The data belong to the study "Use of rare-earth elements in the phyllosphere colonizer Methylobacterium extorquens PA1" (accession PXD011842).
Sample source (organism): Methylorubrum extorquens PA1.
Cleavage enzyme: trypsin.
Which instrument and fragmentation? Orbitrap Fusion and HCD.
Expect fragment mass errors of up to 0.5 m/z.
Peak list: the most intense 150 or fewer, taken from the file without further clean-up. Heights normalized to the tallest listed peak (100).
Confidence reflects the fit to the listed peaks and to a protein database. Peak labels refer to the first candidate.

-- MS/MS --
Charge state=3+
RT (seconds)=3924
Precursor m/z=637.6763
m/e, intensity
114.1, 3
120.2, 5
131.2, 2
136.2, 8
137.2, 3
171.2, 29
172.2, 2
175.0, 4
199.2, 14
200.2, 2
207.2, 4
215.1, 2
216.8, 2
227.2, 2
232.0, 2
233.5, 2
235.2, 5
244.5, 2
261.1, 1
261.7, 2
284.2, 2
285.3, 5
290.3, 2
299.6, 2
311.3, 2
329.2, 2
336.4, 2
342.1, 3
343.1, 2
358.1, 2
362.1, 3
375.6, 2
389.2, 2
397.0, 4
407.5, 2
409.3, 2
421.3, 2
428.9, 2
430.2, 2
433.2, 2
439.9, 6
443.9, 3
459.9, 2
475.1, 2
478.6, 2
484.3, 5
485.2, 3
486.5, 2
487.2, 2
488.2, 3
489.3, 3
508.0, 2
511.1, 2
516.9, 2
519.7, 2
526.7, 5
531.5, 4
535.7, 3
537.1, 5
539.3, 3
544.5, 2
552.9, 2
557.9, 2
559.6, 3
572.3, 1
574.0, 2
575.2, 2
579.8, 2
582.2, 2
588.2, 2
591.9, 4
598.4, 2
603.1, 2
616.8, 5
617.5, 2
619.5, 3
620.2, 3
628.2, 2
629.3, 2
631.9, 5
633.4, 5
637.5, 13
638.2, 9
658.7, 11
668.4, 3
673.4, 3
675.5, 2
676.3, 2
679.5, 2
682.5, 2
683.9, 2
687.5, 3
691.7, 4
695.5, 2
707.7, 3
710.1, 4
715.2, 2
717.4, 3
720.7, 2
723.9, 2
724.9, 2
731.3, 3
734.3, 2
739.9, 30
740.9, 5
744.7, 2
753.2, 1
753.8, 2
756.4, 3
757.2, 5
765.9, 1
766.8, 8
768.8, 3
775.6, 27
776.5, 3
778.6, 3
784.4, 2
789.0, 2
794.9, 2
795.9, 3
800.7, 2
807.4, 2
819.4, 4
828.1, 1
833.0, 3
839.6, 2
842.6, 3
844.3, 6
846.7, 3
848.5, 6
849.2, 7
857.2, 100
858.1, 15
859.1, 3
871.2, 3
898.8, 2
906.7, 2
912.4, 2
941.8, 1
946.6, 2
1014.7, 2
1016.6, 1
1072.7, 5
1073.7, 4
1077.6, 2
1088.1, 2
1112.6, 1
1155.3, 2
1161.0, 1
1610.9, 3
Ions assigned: 175.0 y1 +R, 1072.7 y9, 658.7 y11(2+) +SR, 739.9 y12(2+) +Y, 775.6 y13(2+) +A, 857.2 y14(2+) +Y, 906.7 y15(2+) +V, 199.2 b2 +VV, 362.1 b3 +Y, 433.2 b4 +A, 171.2 a2, 136.2 imm(Y), 1073.7 y9 13C
Best hit: VVYAYSRPEWTALVTR
Match confidence: very high
Other possibilities: none found
PTMs: none; Matched intensity: 38%; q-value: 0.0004; Neutral mass: 1910.007 Da; Stretches of unproven order: S6-R7, P8-T15